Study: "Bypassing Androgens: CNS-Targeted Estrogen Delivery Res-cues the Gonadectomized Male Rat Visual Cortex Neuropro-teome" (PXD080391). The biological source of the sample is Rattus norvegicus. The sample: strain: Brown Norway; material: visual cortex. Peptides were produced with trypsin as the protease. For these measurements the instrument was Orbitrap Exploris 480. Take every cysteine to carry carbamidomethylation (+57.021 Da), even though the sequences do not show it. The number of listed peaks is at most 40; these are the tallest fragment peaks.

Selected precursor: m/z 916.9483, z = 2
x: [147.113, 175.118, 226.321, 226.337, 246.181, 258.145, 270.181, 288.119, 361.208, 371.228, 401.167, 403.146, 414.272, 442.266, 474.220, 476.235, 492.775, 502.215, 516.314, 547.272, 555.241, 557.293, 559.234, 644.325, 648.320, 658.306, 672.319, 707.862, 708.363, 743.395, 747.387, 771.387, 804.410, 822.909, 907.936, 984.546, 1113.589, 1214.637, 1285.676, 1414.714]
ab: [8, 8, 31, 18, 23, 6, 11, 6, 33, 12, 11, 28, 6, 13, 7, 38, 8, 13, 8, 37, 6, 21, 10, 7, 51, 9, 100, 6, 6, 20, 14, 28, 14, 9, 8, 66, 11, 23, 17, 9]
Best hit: TSTEEATEPQKDEVLR (prob. 99%)
Mods: none
Formula: C75H125N21O32
Mass error: +1.1 ppm
Intensity explained: 28%
Backbone bonds with an ion: 8 of 15
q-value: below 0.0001
Residues whose order the peaks leave open: T1-S2, T3-E4, P9-D12, E13-L15
Peak annotations: 175.118 -> y1 | 401.167 -> b4-H2O | 492.775 -> y8²⁺ | 516.314 -> y4 | 557.293 -> y9²⁺ | 707.862 -> y12²⁺ | 708.363 -> y12²⁺+i | 822.909 -> y14²⁺ | 907.936 -> parent-H2O²⁺ | 984.546 -> y8 | 1113.589 -> y9 | 1214.637 -> y10 | 1285.676 -> y11 | 1414.714 -> y12